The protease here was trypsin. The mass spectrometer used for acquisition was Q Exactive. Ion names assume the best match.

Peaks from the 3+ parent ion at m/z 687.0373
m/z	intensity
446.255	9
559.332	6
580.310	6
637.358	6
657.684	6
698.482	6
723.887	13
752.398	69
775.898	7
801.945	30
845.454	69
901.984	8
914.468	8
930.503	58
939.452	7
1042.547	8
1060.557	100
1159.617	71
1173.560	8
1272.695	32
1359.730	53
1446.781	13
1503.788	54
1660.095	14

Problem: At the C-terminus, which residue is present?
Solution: K (lysine).

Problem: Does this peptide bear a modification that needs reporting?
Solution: No, none to report.

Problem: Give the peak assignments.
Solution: 446.255: y4+, 1060.557: y9+, 1159.617: y10+, 580.310: y10++, 1272.695: y11+, 1359.730: y12+, 1446.781: y13+, 723.887: y13++, 1503.788: y14+, 752.398: y14++, 801.945: y15++, 845.454: y16++, 901.984: y17++, 930.503: y18++, 914.468: y8-NH3+, 1042.547: y9-H2O+

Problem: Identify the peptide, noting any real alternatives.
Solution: AQGLSVGSSLVEEDKLDLAK
ID confidence: firm

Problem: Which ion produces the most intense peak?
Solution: At m/z 1060.557: y9+, corresponding to the last 9 residues (EEDKLDLAK), charge 1+.

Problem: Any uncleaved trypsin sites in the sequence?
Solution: Cleavage was missed after K15, for a total of 1.

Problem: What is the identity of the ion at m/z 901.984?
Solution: The peak at m/z 901.984 comes from y17++, that is, the last 17 residues (LSVGSSLVEEDKLDLAK), charge 2+.

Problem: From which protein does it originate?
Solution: Phosphoglycerate kinase 3, cytosolic (PGK3, Q9SAJ4), residues 233 to 252; it is shared, with other genes numbering 1.